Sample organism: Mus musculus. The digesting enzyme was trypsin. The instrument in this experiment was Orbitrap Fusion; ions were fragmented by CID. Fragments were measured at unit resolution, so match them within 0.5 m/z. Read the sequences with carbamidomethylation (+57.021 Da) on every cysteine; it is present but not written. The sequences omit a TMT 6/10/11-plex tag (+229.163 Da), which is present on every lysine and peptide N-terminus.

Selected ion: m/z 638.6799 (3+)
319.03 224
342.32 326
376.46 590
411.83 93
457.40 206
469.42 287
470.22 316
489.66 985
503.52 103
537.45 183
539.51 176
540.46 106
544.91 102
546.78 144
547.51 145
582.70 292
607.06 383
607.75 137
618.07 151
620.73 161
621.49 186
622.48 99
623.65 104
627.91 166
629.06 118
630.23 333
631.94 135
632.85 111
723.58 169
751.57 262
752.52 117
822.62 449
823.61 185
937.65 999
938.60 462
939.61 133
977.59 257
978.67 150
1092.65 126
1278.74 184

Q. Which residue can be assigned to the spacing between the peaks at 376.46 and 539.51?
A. With a residue mass of 163.06, tyrosine (Y) matches the gap of 163.05.

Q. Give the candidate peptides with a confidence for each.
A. HVAWVDPEDPYK (confidence 99%)

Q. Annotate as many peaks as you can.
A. y3++ at 319.03; y1 at 376.46; b5++ at 411.83; b6++ at 469.42; y6++ at 489.66; b3 at 537.45; y2 at 539.51; y7++ at 546.78; b8++ at 582.70; b4 at 723.58; y4 at 751.57; y4 isotope at 752.52; b5 at 822.62; b5 isotope at 823.61; b6 at 937.65; b6 isotope at 938.60; y6 at 977.59; y6 isotope at 978.67; y7 at 1092.65; b9 at 1278.74

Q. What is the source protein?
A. Acetyl-CoA carboxylase 1 (Acaca, Q5SWU9), residues 1734 to 1745.